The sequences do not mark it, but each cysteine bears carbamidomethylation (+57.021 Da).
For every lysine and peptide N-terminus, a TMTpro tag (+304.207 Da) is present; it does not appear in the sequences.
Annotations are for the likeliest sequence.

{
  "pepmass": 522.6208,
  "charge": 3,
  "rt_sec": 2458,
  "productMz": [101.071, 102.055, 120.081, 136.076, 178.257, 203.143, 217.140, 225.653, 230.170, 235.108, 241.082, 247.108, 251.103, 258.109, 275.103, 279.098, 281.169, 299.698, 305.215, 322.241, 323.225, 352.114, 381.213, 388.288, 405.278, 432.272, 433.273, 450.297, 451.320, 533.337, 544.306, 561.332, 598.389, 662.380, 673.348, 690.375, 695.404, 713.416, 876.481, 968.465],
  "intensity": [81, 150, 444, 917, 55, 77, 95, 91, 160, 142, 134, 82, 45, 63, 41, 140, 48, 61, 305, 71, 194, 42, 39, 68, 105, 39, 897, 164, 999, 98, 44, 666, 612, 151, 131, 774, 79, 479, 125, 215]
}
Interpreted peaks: 451.320 = y1, 598.389 = y2, 299.698 = y2^2, 713.416 = y3, 876.481 = y4, 433.273 = b1, 561.332 = b2, 690.375 = b3, 968.465 = b5, 695.404 = y3-H2O, 544.306 = b2-NH3, 673.348 = b3-NH3, 405.278 = a1, 533.337 = a2, 662.380 = a3, 251.103 = internal YD-CO, 258.109 = internal QE, 279.098 = internal YD, 101.071 = imm Q, 102.055 = imm E, 120.081 = imm F, 136.076 = imm Y, 305.215 = whole tag
Best candidate: QQEYDFK [0.99]
Mods: only the fixed ones; Chemical formula: C59[13C]14H110N12[15N]4O21; Calculated monoisotopic mass: 1564.8383 Da; Mass error: +1.5 ppm; Matched intensity: 83%; Backbone bonds with an ion: 6 of 6; Protein: Lamin-B2 (Lmnb2, P21619); Taxon: Mus musculus; Precursor neutral mass: 1564.841 Da

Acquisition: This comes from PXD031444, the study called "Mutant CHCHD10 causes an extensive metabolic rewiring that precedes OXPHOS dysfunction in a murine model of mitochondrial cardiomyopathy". This sample is of Mus musculus origin. The sample: material: heart. Digested with trypsin. The measurements used Orbitrap Fusion Lumos as the mass spectrometer and HCD for fragmentation.